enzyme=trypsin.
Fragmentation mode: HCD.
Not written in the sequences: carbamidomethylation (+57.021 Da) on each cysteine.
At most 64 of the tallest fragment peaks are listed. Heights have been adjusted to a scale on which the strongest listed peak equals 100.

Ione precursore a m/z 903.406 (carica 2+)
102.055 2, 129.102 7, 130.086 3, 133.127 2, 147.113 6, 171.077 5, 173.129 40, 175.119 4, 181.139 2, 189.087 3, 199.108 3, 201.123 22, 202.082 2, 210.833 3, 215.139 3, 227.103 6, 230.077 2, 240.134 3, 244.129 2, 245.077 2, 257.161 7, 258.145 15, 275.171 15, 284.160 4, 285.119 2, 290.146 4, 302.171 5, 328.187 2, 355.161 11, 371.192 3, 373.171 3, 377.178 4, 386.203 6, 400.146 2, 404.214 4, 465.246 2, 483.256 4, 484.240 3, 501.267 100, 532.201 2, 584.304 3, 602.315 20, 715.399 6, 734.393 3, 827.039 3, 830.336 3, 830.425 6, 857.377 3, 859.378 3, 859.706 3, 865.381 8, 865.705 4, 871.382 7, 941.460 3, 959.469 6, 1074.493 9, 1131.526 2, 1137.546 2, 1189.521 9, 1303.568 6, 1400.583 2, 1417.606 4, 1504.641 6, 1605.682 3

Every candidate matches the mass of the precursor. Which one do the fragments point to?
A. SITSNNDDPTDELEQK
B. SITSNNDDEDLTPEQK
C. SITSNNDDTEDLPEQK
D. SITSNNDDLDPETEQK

The answer is B.

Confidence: secure
Peak assignments: imm E (102.055); y1-H2O (129.102); y1-NH3 (130.086); y1 (147.113); internal TS-H2O (171.077); a2 (173.129); internal TS (189.087); internal TP (199.108); b2 (201.123); internal SN (202.082); internal IT (215.139); internal PE (227.103); internal ND (230.077); internal DE (245.077); y2-H2O (257.161); y2-NH3 (258.145); y2 (275.171); b3-H2O (284.160); b3 (302.171); internal PEQ (355.161); b4-H2O (371.192); y3-H2O (386.203); y3 (404.214); y4-H2O (483.256); y4-NH3 (484.240); y4 (501.267); y5-H2O (584.304); y5 (602.315); y6 (715.399); y7 (830.425); y8-H2O (941.460); y8 (959.469); y9 (1074.493); y10 (1189.521); y11 (1303.568); y12-NH3 (1400.583); y12 (1417.606); y13 (1504.641); y14 (1605.682)